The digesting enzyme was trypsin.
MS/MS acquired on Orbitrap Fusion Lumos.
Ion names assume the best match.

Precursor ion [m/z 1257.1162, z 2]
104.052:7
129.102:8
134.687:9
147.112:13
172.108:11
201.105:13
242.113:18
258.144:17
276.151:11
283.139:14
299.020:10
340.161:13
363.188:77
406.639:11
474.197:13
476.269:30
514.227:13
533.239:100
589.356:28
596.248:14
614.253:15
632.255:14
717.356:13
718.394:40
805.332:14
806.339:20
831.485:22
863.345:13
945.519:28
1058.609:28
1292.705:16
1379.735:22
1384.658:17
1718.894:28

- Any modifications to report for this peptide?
  Modifications to report: none.

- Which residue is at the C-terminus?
  Residue: lysine (K).

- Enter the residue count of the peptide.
  Number of residues: 24.

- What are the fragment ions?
  363.188 y3, 718.394 y6, 476.269 y4, 1718.894 y16, 945.519 y8, 1058.609 y9, 589.356 y5, 831.485 y7, 1379.735 y12, 242.113 b3-H2O, 258.144 y2-H2O, 1292.705 y11, 614.253 b7-H2O, 283.139 PGQ internal, 147.112 y1, 340.161 GPGQ internal, 276.151 y2, 129.102 y1-H2O, 104.052 immonium M

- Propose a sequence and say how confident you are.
  GTTSGPMYGPGQSSFLNIELISEK (firm, 99%)

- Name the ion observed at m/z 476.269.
  The ion y4 accounts for m/z 476.269: the last 4 residues (ISEK), charge 1+.

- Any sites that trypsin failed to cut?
  There are none.

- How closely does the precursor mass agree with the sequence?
  Error +0.9 ppm vs. calculated m/z 1257.1151.

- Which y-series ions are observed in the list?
  y1, y2, y3, y4, y5, y6, y7, y8, y9, y11, y12 and y16.